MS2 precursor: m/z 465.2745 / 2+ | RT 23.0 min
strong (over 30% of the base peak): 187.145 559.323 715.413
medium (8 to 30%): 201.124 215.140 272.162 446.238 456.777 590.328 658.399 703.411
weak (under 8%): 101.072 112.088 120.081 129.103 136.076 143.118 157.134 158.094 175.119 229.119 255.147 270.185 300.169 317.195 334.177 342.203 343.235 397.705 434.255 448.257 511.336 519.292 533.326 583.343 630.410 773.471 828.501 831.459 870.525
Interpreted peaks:
- 175.119: y1 +R
- 317.195: y3 +AA
- 446.238: y4 +E
- 559.323: y5 +L
- 715.413: y7 +GV
- 828.501: y8 +L
- 215.140: b2 +TL
- 272.162: b3 +G
- 158.094: y1-NH3
- 300.169: y3-NH3
- 187.145: a2
- 270.185: int. LGV
- 112.088: imm(R-NH3)
Candidates, best first:
#1 TLGVLEAAR (0.90)
Cleavages seen: 7 of 8; Protein: Radical SAM protein (C3Y92_05060, A0A4P6HJK2); Location: 135-143
Probably mixed in: DLLAASVSR [z=2] - b2 229.119, b3 342.203, y4 448.257, y5 519.292, y6 590.328, y7 703.411

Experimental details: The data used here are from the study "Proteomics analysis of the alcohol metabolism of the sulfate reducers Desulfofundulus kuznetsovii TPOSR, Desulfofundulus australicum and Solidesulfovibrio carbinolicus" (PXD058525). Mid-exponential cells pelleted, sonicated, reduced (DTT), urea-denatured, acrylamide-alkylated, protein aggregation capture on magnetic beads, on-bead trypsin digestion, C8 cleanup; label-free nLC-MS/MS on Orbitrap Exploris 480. Recorded for this sample: material: cells; genotype: wild type; treatment: electron donor: methanol; dose: 20 mM; medium: sulfate basal medium with cobalt and vitamin B12; time: mid-exponential phase. Protease: trypsin. Recorded with HCD fragmentation (instrument: Orbitrap Exploris 480).